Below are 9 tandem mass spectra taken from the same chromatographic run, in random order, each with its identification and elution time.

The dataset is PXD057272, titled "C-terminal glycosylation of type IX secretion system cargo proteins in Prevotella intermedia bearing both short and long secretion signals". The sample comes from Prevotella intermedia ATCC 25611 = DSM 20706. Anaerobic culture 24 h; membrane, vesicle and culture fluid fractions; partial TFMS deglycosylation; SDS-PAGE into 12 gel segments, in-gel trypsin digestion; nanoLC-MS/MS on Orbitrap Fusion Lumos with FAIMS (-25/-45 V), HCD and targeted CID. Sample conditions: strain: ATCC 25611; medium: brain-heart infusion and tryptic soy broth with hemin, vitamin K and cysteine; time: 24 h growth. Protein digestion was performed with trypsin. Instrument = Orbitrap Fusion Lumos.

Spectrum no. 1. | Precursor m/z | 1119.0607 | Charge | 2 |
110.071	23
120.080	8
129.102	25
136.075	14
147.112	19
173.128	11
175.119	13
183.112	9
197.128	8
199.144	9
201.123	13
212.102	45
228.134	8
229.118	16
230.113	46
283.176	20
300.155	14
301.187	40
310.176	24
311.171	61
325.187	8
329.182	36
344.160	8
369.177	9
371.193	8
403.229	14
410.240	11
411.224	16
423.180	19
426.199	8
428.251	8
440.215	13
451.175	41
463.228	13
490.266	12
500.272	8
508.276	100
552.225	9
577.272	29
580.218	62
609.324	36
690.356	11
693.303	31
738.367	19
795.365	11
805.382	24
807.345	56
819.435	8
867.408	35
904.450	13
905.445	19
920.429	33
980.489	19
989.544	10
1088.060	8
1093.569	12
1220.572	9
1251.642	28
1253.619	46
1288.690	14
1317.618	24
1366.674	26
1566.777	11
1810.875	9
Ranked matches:
1) GATVVENSIDGTLIEETPTYK	99%
Marked peaks: y4 508.276 | b4-H2O 311.171 | b3 230.113 | b3-H2O 212.102 | a4 301.187 | b4 329.182 | y5 609.324 | y7 867.408 | y11 1251.642 | y12 1366.674 | y1-H2O 129.102 | y2 310.176 | y1 147.112 | y16^2+ 905.445 | y8 980.489 | y6 738.367 | y3 411.224 | internal-VE 229.118 | internal-TPT 300.155 | imm. Y 136.075 | internal-TV 201.123 | y4-H2O 490.266 | y9 1093.569 | b5-H2O 410.240 | internal-TV-CO 173.128 | y14 1566.777 | internal-TV-H2O 183.112 | internal-VV 199.144 | b5 428.251
tR = 44.3 min

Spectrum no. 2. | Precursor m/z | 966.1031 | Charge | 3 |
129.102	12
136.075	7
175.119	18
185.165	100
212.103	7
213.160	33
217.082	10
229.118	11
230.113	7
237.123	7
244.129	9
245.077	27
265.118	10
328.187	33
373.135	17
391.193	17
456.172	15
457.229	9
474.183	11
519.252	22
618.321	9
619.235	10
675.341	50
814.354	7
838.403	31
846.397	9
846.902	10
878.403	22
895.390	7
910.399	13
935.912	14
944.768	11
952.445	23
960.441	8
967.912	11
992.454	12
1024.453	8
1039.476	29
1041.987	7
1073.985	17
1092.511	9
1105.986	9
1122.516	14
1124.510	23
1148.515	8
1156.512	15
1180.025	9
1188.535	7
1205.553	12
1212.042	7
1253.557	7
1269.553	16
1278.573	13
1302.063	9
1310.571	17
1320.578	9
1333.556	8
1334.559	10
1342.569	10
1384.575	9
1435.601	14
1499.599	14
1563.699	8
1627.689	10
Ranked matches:
1) VIDEQTYIDKKDDM[+15.9949]M[+15.9949]SNYGVQSER	99%
Marked peaks: a2 185.165 | y6 675.341 | b3 328.187 | b2 213.160 | y7 838.403 | y9 1039.476 | internal-DE 245.077 | y8 952.445 | y19-CH4SO^2+ 1124.510 | y4 519.252 | y15-CH4SO^2+ 878.403 | y1 175.119 | y22-CH4SO^2+ 1310.571 | internal-DEQ 373.135 | y3 391.193 | y18-CH4SO^2+ 1073.985 | y11-CH4SO 1269.553 | y19^2+ 1156.512 | y16-CH4SO^2+ 935.912 | y13-CH4SO 1499.599 | y10-CH4SO 1122.516 | y15^2+ 910.399 | y17-CH4SO^2+ 992.454 | parent-CH4SO^3+ 944.768 | internal-ID 229.118 | y16^2+ 967.912 | internal-DEQT 474.183 | y11 isotope 1334.559 | internal-SE 217.082 | y14-CH4SO 1627.689 | y22^2+ 1342.569 | internal-TY 265.118 | y5 618.321 | b4 457.229 | y18^2+ 1105.986 | y12-CH4SO 1384.575 | internal-DK 244.129 | y17^2+ 1024.453 | y11 1333.556 | y22^3+ 895.390 | internal-QT 230.113 | b21^2+ 1253.557 | internal-TY-CO 237.123 | imm. Y 136.075 | internal-QT-H2O 212.103
tR = 28.3 min

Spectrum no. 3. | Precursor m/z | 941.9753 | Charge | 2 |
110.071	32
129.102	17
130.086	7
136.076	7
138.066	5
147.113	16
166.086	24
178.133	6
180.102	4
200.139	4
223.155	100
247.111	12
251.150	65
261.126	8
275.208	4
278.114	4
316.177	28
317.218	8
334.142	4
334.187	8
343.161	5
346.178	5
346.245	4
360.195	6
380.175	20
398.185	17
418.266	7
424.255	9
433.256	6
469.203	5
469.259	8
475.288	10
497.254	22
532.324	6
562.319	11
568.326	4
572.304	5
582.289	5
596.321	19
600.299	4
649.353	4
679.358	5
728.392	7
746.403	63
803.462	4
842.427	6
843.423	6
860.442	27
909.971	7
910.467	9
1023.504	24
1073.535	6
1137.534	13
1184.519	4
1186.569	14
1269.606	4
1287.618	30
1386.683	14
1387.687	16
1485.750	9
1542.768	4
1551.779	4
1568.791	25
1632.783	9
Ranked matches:
1) HIM[+15.9949]VVTYYNPSSGTGIK	99%
Marked peaks: a2 223.155 | b2 251.150 | y8 746.403 | imm. H 110.071 | y12 1287.618 | b7 860.442 | y15-CH4SO 1568.791 | b8 1023.504 | b4 497.254 | b3-H2O 380.175 | b5 596.321 | y1-H2O 129.102 | b3 398.185 | y1 147.113 | y13 isotope 1387.687 | y13 1386.683 | y11 1186.569 | b9 1137.534 | internal-M[+15.9949]V 247.111 | y6 562.319 | y5 475.288 | y14 1485.750 | parent-CH4SO^2+ isotope 910.467 | y15 1632.783 | internal-IM[+15.9949] 261.126 | y3 317.218 | a4 469.259 | b3-CH4SO 334.187 | parent-CH4SO^2+ 909.971 | y4 418.266 | imm. Y 136.076 | y8-H2O 728.392 | y1-NH3 130.086 | y9-NH3 843.423 | b9-CH4SO 1073.535 | b7-H2O 842.427 | b5-CH4SO 532.324 | b4-CH4SO 433.256 | internal-IM[+15.9949]V 360.195 | b6-H2O 679.358 | internal-M[+15.9949]VV 346.178 | internal-YN 278.114 | y7 649.353 | a5 568.326 | y12-H2O 1269.606
tR = 33.2 min

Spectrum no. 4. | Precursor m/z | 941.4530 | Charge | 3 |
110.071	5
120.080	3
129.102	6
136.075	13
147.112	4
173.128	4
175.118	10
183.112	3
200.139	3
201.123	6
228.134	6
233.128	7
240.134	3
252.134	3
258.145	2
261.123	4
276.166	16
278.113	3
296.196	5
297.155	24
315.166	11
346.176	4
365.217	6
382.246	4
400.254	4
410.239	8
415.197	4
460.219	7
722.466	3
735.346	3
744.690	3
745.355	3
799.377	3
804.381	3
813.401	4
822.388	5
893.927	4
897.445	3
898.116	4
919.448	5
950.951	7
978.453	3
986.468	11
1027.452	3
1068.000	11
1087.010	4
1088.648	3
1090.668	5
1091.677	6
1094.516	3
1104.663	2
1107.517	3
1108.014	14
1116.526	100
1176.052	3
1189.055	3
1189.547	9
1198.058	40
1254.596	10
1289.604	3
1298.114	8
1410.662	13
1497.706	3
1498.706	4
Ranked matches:
1) GGISIYPYANYGRPGTKYEQMAETR	99%
Marked peaks: y19^2+ 1116.526 | y20^2+ 1198.058 | b4-H2O 297.155 | y2 276.166 | y19-NH3^2+ 1108.014 | y12 1410.662 | imm. Y 136.075 | b4 315.166 | y18^2+ 1068.000 | y17^2+ 986.468 | y1 175.118 | y21^2+ 1254.596 | y20-NH3^2+ 1189.547 | b5-H2O 410.239 | y22^2+ 1298.114 | y16^2+ 950.951 | internal-YP-CO 233.128 | b3 228.134 | internal-IS 201.123 | y15^2+ 893.927 | internal-IS-CO 173.128 | internal-YP 261.123 | internal-IS-H2O 183.112 | y19-H2O^2+ 1107.517 | internal-NY 278.113 | y6 735.346 | y8 1027.452 | y20-H2O^2+ 1189.055 | internal-GIS-H2O 240.134 | a3 200.139 | y22-NH3^2+ 1289.604 | internal-GIS 258.145
tR = 35.8 min

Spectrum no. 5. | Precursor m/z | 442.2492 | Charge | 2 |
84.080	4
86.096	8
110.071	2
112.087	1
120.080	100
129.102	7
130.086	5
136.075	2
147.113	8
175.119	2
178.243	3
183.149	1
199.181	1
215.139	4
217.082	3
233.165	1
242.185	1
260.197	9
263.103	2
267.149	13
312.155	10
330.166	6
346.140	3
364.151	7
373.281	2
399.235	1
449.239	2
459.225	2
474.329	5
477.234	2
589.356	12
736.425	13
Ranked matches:
1) FFDTLLK	99%
Marked peaks: imm. F 120.080 | a2 267.149 | y6 736.425 | y5 589.356 | internal-DTL-H2O 312.155 | y2 260.197 | imm. L/I 86.096 | y1 147.113 | internal-FDT 364.151 | y1-H2O 129.102 | internal-DTL 330.166 | y4 474.329 | y1-NH3 130.086 | imm. K-NH3 84.080 | internal-TL 215.139 | internal-FDT-H2O 346.140 | internal-DT 217.082 | y3 373.281 | internal-FD 263.103 | internal-FDTL 477.234 | y2-H2O 242.185
tR = 43.1 min

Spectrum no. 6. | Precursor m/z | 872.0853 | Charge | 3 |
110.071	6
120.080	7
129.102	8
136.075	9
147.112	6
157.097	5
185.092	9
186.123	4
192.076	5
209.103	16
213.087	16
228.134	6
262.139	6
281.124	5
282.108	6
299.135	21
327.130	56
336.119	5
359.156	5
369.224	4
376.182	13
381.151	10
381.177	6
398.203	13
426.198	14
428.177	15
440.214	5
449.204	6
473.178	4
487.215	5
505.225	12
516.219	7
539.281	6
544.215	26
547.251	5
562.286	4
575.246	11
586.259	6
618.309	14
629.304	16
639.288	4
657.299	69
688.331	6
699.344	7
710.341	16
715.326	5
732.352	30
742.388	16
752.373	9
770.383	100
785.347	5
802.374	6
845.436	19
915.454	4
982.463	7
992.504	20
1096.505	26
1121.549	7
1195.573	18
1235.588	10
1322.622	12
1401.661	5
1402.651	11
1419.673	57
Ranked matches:
1) AHGDYILPDNVPSNEFLNLENDK	99%
Marked peaks: b7 770.383 | b6 657.299 | y12 1419.673 | internal-PDN 327.130 | y6 732.352 | b10 1096.505 | b5 544.215 | internal-PSN 299.135 | y8 992.504 | y7 845.436 | b11 1195.573 | internal-PD 213.087 | b2 209.103 | a7 742.388 | y12^2+ 710.341 | a6 629.304 | internal-PSNE 428.177 | y5 618.309 | internal-PDNV 426.198 | internal-NVPS 398.203 | y3 376.182 | y11 1322.622 | y4 505.225 | internal-PSNEF 575.246 | y12-NH3 1402.651 | b4 381.151 | y10 1235.588 | imm. Y 136.075 | b7-H2O 752.373 | internal-PS 185.092 | y1-H2O 129.102 | a5 516.219 | imm. F 120.080 | b9 982.463 | y9 1121.549 | imm. H 110.071 | y2 262.139 | internal-PSNEFL 688.331 | y1 147.112 | internal-LN 228.134 | internal-GDYI 449.204 | y4-H2O 487.215 | y3-NH3 359.156 | internal-GDY 336.119 | internal-PS-CO 157.097 | y6-NH3 715.326 | internal-LPDN 440.214 | internal-PSN-H2O 281.124 | y12-H2O 1401.661 | internal-HGDY 473.178 | b6-H2O 639.288
tR = 46.1 min

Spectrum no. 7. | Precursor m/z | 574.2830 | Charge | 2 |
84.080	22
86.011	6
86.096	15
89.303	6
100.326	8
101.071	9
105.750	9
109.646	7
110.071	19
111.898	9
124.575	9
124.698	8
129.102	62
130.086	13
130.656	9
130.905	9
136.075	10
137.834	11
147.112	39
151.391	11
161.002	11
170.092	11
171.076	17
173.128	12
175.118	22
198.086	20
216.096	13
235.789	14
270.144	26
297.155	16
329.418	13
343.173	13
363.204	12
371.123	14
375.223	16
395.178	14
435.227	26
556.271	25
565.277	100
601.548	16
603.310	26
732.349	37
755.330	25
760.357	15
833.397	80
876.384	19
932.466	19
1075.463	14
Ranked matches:
1) QSVTENNVEK	99%
Marked peaks: parent-H2O^2+ 565.277 | y7 833.397 | y1-H2O 129.102 | y1 147.112 | y6 732.349 | y5 603.310 | b7-H2O 755.330 | imm. K-NH3 84.080 | b2-H2O 198.086 | y8 932.466 | b3-H2O 297.155 | y3 375.223 | b2 216.096 | y1-NH3 130.086 | a1 101.071
tR = 18.2 min

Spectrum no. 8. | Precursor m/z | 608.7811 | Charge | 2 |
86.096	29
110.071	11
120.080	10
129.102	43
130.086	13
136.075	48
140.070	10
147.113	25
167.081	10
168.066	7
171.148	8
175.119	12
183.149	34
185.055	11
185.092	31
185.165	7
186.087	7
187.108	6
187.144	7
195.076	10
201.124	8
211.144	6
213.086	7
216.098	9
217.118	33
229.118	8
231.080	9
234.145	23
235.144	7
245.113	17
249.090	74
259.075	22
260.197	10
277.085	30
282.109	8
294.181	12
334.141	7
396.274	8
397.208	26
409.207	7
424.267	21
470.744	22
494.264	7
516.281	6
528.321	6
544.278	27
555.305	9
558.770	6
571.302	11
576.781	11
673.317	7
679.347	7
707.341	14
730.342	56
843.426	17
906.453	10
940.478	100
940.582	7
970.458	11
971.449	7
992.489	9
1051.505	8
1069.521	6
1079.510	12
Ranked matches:
1) M[+15.9949]EPIGEFYSK	99%
Marked peaks: y8 940.478 | a2 249.090 | y6 730.342 | imm. Y 136.075 | y1-H2O 129.102 | internal-PI-CO 183.149 | y2-NH3 217.118 | b2 277.085 | imm. L/I 86.096 | y4 544.278 | y3 397.208 | y1 147.113 | y2 234.145 | y8^2+ 470.744 | b2-H2O 259.075 | y7 843.426 | internal-PIGEFY 707.341 | y1-NH3 130.086 | parent-CH4SO^2+ 576.781 | imm. F 120.080 | y9-H2O 1051.505 | internal-GEF 334.141 | y5 673.317 | b2-CH4SO 213.086 | y9 1069.521 | internal-PI 211.144
tR = 32.1 min

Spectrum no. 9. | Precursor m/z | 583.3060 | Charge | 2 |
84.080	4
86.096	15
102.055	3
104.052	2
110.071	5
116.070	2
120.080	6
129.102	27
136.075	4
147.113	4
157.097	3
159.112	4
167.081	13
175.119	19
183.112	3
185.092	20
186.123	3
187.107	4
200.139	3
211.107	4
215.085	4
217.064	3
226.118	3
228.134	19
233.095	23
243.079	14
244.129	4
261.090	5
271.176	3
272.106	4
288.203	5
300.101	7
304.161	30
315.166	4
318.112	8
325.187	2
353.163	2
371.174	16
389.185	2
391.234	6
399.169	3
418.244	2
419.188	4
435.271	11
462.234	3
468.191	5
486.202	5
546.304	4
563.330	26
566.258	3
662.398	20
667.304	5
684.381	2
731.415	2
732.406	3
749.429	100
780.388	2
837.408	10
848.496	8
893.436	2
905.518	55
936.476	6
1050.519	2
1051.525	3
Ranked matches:
1) EMGVSVQFIR	99%
Marked peaks: y6 749.429 | y8 905.518 | internal-GV-CO 129.102 | y4 563.330 | a2 233.095 | y5 662.398 | y1 175.119 | internal-VQ 228.134 | imm. L/I 86.096 | b2-H2O 243.079 | y3 435.271 | y7 848.496 | b3 318.112 | b3-H2O 300.101 | imm. F 120.080 | b2 261.090 | b5-H2O 486.202 | y2 288.203 | internal-GVS 244.129 | internal-SVQ 315.166 | internal-VS-CO 159.112 | internal-VS 187.107 | y4-NH3 546.304 | internal-GVS-H2O 226.118 | b4-H2O 399.169 | internal-GV 157.097 | a1 102.055 | y2-NH3 271.176 | internal-SVQF 462.234 | y6-NH3 732.406 | internal-VQ-CO 200.139 | y3-NH3 418.244 | y6-H2O 731.415 | imm. M 104.052
tR = 40.5 min